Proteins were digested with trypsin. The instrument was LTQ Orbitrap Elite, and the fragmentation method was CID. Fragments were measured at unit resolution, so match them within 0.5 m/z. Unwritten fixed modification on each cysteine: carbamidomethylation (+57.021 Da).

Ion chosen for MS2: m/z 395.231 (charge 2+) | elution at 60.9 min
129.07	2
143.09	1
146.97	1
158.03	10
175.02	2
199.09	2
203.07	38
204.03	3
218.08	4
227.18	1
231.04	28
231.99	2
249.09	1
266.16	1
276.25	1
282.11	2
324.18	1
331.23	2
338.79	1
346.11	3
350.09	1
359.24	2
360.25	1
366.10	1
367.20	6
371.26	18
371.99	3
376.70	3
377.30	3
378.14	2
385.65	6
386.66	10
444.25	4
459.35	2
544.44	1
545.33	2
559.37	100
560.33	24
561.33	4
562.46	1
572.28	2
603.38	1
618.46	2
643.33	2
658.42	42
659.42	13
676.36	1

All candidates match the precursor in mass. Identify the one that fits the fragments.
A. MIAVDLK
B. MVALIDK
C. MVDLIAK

C - MVDLIAK.

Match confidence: near certain
Identified fragments: a2 = 203.07, y2 = 218.08, b2 = 231.04, b3 = 346.11, y4 = 444.25, y5 = 559.37, y5 iso1 = 560.33, y6 = 658.42, y6 iso1 = 659.42